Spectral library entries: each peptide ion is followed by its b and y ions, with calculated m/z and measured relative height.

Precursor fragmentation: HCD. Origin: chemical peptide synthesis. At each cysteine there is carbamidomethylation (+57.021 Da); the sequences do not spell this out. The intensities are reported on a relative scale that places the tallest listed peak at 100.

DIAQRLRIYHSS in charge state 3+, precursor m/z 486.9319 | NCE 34
106.050 14 y1
193.082 35 y2
229.118 8 b2
330.141 4 y3
427.254 17 b7²⁺
483.796 10 b8²⁺
565.327 100 b9²⁺
580.320 2 y9²⁺
584.315 2 b5
615.839 29 y10²⁺
633.857 84 b10²⁺
672.381 1 y11²⁺
677.373 3 b11²⁺
1129.648 3 b9

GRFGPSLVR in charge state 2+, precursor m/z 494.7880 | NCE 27
175.119 100 y1
214.130 24 b2
274.187 6 y2
286.182 12 y5²⁺
358.198 8 b7²⁺
361.198 5 b3
387.271 3 y3
388.227 12 y7²⁺
407.732 5 b8²⁺
466.277 17 y8²⁺
571.356 26 y5
602.305 13 b6
628.378 48 y6
715.389 58 b7
775.446 81 y7
814.457 71 b8

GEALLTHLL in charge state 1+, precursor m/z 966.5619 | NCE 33
187.071 18 b2
258.108 89 b3
371.193 53 b4
382.245 100 y3
483.293 48 y4
585.324 22 b6
596.377 23 y5
722.383 88 b7
835.467 63 b8

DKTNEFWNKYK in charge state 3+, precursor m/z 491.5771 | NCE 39
147.113 96 y1
173.092 4 b3²⁺
244.129 44 b2
294.635 4 b5²⁺
310.176 100 y2
345.177 14 b3
369.700 5 y5²⁺
438.271 49 y3
443.235 5 y6²⁺
459.220 25 b4
552.314 92 y4
588.262 46 b5
615.301 9 y9²⁺
735.331 14 b6
738.393 74 y5
885.462 20 y6
1014.504 8 y7